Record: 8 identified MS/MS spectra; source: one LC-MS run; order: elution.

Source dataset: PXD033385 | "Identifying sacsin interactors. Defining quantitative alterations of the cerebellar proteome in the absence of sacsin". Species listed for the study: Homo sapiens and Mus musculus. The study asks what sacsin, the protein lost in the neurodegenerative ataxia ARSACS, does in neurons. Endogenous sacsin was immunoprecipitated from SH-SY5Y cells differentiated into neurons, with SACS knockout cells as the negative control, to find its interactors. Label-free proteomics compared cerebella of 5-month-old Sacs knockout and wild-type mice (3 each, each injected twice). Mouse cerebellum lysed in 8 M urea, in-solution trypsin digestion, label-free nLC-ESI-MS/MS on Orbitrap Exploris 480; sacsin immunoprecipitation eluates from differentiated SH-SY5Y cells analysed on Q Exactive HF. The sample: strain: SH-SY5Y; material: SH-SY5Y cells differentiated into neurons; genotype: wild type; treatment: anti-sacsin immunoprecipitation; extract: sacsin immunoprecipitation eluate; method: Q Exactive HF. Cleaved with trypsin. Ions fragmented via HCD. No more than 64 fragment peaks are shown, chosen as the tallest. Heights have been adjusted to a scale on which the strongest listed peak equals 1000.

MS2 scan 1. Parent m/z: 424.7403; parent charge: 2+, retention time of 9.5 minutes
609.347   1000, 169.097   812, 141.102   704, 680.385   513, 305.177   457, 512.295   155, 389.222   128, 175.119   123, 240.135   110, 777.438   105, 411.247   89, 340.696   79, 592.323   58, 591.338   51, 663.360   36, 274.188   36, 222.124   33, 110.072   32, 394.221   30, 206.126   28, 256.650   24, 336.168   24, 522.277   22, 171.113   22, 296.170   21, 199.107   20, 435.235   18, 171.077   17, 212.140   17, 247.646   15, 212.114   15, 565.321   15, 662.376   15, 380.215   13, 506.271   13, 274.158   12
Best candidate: APAPTHVR, confident
Calculated monoisotopic mass: 847.4664 Da; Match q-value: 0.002; Order not shown by the fragments: none
Fragment annotation: y5 = 609.347, b2 = 169.097, a2 = 141.102, y6 = 680.385, y5^2+ = 305.177, y4 = 512.295, y7^2+ = 389.222, y1 = 175.119, b3 = 240.135, y7 = 777.438, y3 = 411.247, y6^2+ = 340.696, y5-17 = 592.323, y5-18 = 591.338, y6-17 = 663.360, y2 = 274.188, b3-18 = 222.124, imm. H = 110.072, y3-17 = 394.221, y4^2+ = 256.650, int. PTH = 336.168, int. PT-28 = 171.113, y5-18^2+ = 296.170, int. PT = 199.107, int. PTHV = 435.235, a3 = 212.140, y4-18^2+ = 247.646, y6-18 = 662.376, y7-18^2+ = 380.215

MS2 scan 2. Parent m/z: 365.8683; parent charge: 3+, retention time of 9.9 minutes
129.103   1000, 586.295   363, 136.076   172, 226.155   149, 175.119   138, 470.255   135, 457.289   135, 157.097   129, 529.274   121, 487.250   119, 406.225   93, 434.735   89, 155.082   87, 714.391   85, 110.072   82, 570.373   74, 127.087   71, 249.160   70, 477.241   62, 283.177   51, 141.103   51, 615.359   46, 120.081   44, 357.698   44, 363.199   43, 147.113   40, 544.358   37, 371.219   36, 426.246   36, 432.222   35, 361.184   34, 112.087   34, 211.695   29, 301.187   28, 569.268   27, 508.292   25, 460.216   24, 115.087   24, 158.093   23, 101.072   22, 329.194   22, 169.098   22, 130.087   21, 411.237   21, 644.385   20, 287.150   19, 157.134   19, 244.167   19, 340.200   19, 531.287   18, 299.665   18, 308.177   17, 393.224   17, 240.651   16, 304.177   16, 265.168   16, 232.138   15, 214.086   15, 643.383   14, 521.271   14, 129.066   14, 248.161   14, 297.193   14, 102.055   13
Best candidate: GVAGPKGPAGER, confident
Calculated monoisotopic mass: 1094.5833 Da; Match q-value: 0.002; Taxon: Homo sapiens; Order not shown by the fragments: G1-V2, G10-E11
Fragment annotation: a2 = 129.103, y6 = 586.295, int. PK = 226.155, y1 = 175.119, y10^2+ = 470.255, b2 = 157.097, y5 = 529.274, y8^2+ = 406.225, y9^2+ = 434.735, int. GP = 155.082, y7 = 714.391, int. GP-28 = 127.087, int. GPK = 283.177, int. PA-28 = 141.103, y7^2+ = 357.698, y4 = 432.222, y3 = 361.184, imm. R-17 = 112.087, y6-17 = 569.268, int. PKGPAG = 508.292, y1-17 = 158.093, int. AG-28 = 101.072, int. PA = 169.098, int. GPKG = 340.200, int. AG = 129.066, imm. E = 102.055

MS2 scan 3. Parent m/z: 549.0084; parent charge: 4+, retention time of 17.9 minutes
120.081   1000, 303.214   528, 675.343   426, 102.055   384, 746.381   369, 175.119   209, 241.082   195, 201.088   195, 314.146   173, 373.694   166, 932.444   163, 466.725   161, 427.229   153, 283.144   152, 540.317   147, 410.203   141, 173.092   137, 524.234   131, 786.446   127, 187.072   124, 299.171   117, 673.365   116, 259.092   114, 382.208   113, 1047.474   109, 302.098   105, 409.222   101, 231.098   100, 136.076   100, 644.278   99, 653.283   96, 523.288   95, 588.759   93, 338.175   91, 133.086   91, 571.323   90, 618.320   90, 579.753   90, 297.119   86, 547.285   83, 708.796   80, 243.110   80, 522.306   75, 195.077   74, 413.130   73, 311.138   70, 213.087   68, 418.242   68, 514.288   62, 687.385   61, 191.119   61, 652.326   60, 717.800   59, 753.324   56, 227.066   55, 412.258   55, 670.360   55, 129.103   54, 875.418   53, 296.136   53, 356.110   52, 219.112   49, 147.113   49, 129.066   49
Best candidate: QNALLFAEEEDGEAGAEDKR via the M+1 peak, confident
Calculated monoisotopic mass: 2191.0029 Da; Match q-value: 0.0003; Order not shown by the fragments: Q1-N2
Fragment annotation: imm. F = 120.081, y2 = 303.214, y6 = 675.343, imm. E = 102.055, y7 = 746.381, y1 = 175.119, int. EE-18 = 241.082, int. AE = 201.088, b3 = 314.146, y7^2+ = 373.694, y9 = 932.444, y9^2+ = 466.725, b4 = 427.229, b5 = 540.317, b4-17 = 410.203, int. AE-28 = 173.092, y10^2+ = 524.234, int. GE = 187.072, int. NAL = 299.171, int. EE = 259.092, y10 = 1047.474, int. EDG = 302.098, b4-18 = 409.222, int. EE-28 = 231.098, y12-18^2+ = 644.278, y12^2+ = 653.283, b5-17 = 523.288, y11^2+ = 588.759, y6^2+ = 338.175, y5 = 618.320, y11-18^2+ = 579.753, b3-17 = 297.119, y4 = 547.285, y13-18^2+ = 708.796, b2 = 243.110, b5-18 = 522.306, y3 = 418.242, b6 = 687.385, int. FA-28 = 191.119, y13^2+ = 717.800, y14^2+ = 753.324, int. NALL = 412.258, b6-17 = 670.360, y8 = 875.418, b3-18 = 296.136, int. FA = 219.112, int. AG = 129.066

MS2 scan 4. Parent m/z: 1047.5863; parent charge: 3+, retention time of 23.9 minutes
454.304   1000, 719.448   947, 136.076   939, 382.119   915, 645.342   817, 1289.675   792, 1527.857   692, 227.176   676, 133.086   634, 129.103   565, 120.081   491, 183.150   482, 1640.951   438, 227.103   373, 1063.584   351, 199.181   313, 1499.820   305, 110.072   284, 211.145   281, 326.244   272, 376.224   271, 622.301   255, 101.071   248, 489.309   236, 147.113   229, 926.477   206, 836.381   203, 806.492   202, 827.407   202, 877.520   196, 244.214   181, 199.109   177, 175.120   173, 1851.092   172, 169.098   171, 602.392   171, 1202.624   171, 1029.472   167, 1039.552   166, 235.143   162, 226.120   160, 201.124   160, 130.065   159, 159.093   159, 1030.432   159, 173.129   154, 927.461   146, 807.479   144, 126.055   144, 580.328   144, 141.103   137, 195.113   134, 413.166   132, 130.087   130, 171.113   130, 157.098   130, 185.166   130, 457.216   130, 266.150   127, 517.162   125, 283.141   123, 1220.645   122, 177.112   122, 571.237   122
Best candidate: ILVYLVQEINRADIPLPEGEASPPAPPLK via the M+1 peak, probable
Calculated monoisotopic mass: 3138.7329 Da; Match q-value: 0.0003; Taxon: Homo sapiens; Order not shown by the fragments: V6-D13, P15-L16, P17-E18, G19-E20, P23-A25, P26-L28
Fragment annotation: y4 = 454.304, y7 = 719.448, imm. Y = 136.076, y13^2+ = 645.342, y13 = 1289.675, b13 = 1527.857, b2 = 227.176, y1-18 = 129.103, int. IP-28 = 183.150, b14 = 1640.951, int. PE = 227.103, y11 = 1063.584, a2 = 199.181, y15 = 1499.820, int. IP = 211.145, b3 = 326.244, int. LVY = 376.224, imm. Q = 101.071, b4 = 489.309, y1 = 147.113, y8 = 806.492, y9 = 877.520, int. PE-28 = 199.109, b16 = 1851.092, int. PA = 169.098, b5 = 602.392, int. PA-28 = 141.103, int. PP = 195.113, int. PEGE = 413.166, y1-17 = 130.087, int. NRAD = 457.216, int. PPA = 266.150, int. PEGEAS = 571.237

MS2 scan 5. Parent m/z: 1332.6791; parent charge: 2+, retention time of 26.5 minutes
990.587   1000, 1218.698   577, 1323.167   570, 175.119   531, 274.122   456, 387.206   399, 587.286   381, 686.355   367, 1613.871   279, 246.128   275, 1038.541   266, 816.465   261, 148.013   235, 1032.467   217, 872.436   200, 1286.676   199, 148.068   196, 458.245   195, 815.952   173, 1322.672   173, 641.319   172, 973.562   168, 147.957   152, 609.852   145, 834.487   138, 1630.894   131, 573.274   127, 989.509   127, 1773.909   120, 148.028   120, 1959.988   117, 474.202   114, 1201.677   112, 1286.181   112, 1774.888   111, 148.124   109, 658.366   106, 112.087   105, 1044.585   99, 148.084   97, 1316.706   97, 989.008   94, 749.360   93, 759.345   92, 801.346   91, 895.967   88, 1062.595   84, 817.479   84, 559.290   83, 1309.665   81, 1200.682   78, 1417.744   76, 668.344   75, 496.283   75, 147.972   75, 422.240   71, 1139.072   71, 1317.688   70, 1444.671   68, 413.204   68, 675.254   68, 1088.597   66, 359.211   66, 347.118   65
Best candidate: C[Carbamidomethyl]LIAEVWC[Carbamidomethyl]PVTDLDSIQFALRR via the M+2 peak, probable
Calculated monoisotopic mass: 2661.3407 Da; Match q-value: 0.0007; Order not shown by the fragments: C1-L2, P9-D12, L13-D14, S15-R21
Fragment annotation: y8 = 990.587, y10 = 1218.698, parent-17^2+ = 1323.167, y1 = 175.119, b2 = 274.122, b3 = 387.206, b5 = 587.286, b6 = 686.355, y14-17 = 1613.871, a2 = 246.128, y17^2+ = 1038.541, b8 = 1032.467, b7 = 872.436, b4 = 458.245, y14^2+ = 815.952, parent-18^2+ = 1322.672, int. PVTDLD = 641.319, y8-17 = 973.562, y14 = 1630.894, y16^2+ isotope = 989.509, y15-17 = 1773.909, y16-17 = 1959.988, y10-17 = 1201.677, y11-18^2+ = 658.366, imm. R-17 = 112.087, y11-17 = 1316.706, y16^2+ = 989.008, y15^2+ = 895.967, a5 = 559.290, y10-18 = 1200.682, y12-17 = 1417.744, b6-18 = 668.344, b12 = 1444.671, int. PVTD = 413.204, y9-17 = 1088.597, a3 = 359.211, int. WC[Carbamidomethyl] = 347.118

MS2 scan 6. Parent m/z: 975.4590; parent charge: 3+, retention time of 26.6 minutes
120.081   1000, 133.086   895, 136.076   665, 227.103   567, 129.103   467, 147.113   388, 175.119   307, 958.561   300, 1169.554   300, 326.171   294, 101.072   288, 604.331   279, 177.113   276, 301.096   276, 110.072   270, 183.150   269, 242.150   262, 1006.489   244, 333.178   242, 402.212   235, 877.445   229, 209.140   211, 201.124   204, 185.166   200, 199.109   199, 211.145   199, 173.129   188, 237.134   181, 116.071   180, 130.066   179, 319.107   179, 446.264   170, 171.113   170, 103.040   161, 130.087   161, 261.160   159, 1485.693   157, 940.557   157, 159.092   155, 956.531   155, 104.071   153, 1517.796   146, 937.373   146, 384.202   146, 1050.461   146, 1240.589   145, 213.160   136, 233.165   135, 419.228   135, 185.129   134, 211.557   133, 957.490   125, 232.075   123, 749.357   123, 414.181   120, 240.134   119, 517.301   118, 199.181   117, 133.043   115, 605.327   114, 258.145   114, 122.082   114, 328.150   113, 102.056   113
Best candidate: SETM[Oxidation]C[Carbamidomethyl]LAQLFLQSGTAYEC[Carbamidomethyl]LSALGEK via the M+1 peak, probable
Calculated monoisotopic mass: 2922.3449 Da; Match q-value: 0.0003; Taxon: Homo sapiens; Order not shown by the fragments: S1-Q8, F10-Q12, S13-T15, C19-L20, G24-E25
Fragment annotation: imm. F = 120.081, imm. Y = 136.076, y1-18 = 129.103, y1 = 147.113, y10 = 1169.554, imm. Q = 101.072, y6 = 604.331, int. ALG = 242.150, y9 = 1006.489, y3 = 333.178, y8 = 877.445, y2-17^2+ = 130.066, y4 = 446.264, y1-17 = 130.087, y14 = 1485.693, b8 = 937.373, b9 = 1050.461, y11 = 1240.589, y5 = 517.301, imm. C(cam) = 133.043, y2-18 = 258.145, imm. E = 102.056

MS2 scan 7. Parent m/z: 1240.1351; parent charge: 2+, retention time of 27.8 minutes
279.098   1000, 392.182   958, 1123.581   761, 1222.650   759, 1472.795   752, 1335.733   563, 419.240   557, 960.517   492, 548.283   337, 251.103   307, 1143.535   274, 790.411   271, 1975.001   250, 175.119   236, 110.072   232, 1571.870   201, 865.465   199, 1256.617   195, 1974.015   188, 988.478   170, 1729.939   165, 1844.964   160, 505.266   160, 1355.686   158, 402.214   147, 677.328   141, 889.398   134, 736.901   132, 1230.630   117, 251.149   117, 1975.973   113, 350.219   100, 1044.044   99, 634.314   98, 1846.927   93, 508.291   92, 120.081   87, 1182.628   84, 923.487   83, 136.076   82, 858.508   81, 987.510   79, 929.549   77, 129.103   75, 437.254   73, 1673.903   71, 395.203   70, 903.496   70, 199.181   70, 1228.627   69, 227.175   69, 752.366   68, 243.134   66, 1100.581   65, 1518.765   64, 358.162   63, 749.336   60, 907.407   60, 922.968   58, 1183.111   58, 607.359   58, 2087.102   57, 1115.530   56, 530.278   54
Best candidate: DYLIEDGTVHLVYGILEEPFR via the M+1 peak, confident
Calculated monoisotopic mass: 2477.2478 Da; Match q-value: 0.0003; Taxon: Homo sapiens; Order not shown by the fragments: D1-Y2, G7-T8, P19-F20
Fragment annotation: b2 = 279.098, b3 = 392.182, y9 = 1123.581, y10 = 1222.650, y12 = 1472.795, y11 = 1335.733, y3 = 419.240, y8 = 960.517, y4 = 548.283, a2 = 251.103, b10 = 1143.535, y6 = 790.411, y1 = 175.119, imm. H = 110.072, y13 = 1571.870, y15^2+ = 865.465, b11 = 1256.617, y17 = 1974.015, y15 = 1729.939, y16 = 1844.964, b4 = 505.266, b12 = 1355.686, y3-17 = 402.214, y5 = 677.328, b8-18 = 889.398, y12^2+ = 736.901, parent-18^2+ = 1230.630, int. HL = 251.149, int. VHL = 350.219, y18^2+ = 1044.044, b5 = 634.314, imm. F = 120.081, imm. Y = 136.076, y17^2+ = 987.510, int. GTVH = 395.203, y7 = 903.496, int. LI-28 = 199.181, a11 = 1228.627, int. LI = 227.175, int. IE = 243.134, y19^2+ = 1100.581, b13 = 1518.765, int. IED = 358.162, b6 = 749.336, b8 = 907.407, y18 = 2087.102, y4-18 = 530.278

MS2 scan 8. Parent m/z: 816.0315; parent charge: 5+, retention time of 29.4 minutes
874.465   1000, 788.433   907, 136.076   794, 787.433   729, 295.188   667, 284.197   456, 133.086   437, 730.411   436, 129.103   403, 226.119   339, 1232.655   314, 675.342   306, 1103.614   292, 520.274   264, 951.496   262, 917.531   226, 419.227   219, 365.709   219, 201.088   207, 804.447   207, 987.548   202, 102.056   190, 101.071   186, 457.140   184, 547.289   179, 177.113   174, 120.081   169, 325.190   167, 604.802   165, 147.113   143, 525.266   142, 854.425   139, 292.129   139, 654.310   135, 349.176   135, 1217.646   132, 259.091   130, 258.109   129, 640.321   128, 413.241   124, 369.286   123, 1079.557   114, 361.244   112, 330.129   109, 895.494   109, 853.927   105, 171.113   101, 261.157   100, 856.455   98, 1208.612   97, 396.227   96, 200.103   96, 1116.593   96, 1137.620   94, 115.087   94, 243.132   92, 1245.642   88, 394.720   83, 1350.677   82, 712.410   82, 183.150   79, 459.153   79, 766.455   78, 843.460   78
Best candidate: KAEAFQLYQEAAQLDMLLEKLPQVAEEISGPLTSANK via the M+2 peak, confident
Calculated monoisotopic mass: 4073.1031 Da; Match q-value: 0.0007; Taxon: Homo sapiens; Order not shown by the fragments: K1-F5, Q13-D15, M16-L21, P22-A25, P31-L32, S34-A35
Fragment annotation: y9 = 874.465, b7 = 788.433, imm. Y = 136.076, y8 = 787.433, y7 = 730.411, y1-18 = 129.103, int. PQ = 226.119, b6 = 675.342, y5 = 520.274, b8 = 951.496, y4 = 419.227, y7^2+ = 365.709, int. AE = 201.088, y10 = 987.548, imm. E = 102.056, imm. Q = 101.071, b5 = 547.289, imm. F = 120.081, int. PQV = 325.190, b10^2+ = 604.802, y1 = 147.113, int. PQVAE = 525.266, b15^2+ isotope = 854.425, int. YQ = 292.129, int. PQVAEE = 654.310, b21^2+ = 1217.646, int. EE = 259.091, int. QE = 258.109, b11^2+ = 640.321, b9 = 1079.557, int. AEE = 330.129, b15^2+ = 853.927, int. VA = 171.113, y2 = 261.157, y9-18 = 856.455, int. PQVA = 396.227, int. AQ = 200.103, y11 = 1116.593, int. LE = 243.132, y12 = 1245.642, b7^2+ = 394.720, b12 = 1350.677